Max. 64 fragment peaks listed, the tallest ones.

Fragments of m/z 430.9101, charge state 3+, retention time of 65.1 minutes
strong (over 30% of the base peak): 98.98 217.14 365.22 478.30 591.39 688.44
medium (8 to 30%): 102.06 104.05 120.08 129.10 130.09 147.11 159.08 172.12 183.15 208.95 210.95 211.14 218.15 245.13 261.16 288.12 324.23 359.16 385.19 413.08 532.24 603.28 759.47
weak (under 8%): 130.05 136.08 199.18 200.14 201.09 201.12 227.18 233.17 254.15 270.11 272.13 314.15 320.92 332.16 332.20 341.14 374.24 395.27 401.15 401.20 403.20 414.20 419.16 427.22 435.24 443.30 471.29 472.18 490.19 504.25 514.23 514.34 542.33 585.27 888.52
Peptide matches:
- MISAEAPILFAK (firm)
Precursor error: +2.4 ppm; Matched intensity: 80%; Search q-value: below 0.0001; From protein: Core Histone H2A/H2B/H3 domain-containing protein (SMACR_08084, A0A8S8ZPE6); Residues whose order the peaks leave open: M1-I2
Peak annotations: 147.11 is y1, 218.15 is y2, 365.22 is y3, 478.30 is y4, 591.39 is y5, 688.44 is y6, 759.47 is y7, 888.52 is y8, 245.13 is b2, 332.16 is b3, 403.20 is b4, 532.24 is b5, 603.28 is b6, 129.10 is y1-18, 130.09 is y1-17, 200.14 is y2-18, 201.12 is y2-17, 314.15 is b3-18, 385.19 is b4-18, 514.23 is b5-18, 585.27 is b6-18, 217.14 is a2, 159.08 is int. SA, 183.15 is int. PI-28, 199.18 is int. IL-28, 201.09 is int. AE, 211.14 is int. PI, 227.18 is int. IL, 233.17 is int. LF-28, 261.16 is int. LF, 270.11 is int. SAE-18, 272.13 is int. AEA, 288.12 is int. SAE, 324.23 is int. PIL, 332.20 is int. LFA, 359.16 is int. SAEA, 374.24 is int. ILF, 395.27 is int. APIL, 401.20 is int. ISAE, 471.29 is int. PILF, 542.33 is int. PILFA, 102.06 is imm. E, 104.05 is imm. M, 120.08 is imm. F

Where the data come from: This one is from Sordaria macrospora. Recorded for this sample: strain: R19027 (wild type); genotype: wild type; genome: PRJNA391581; material: mycelium; time: 7 days; medium: BMM liquid medium; method: trypsin digestion, pH 8. Proteolytic enzyme: trypsin.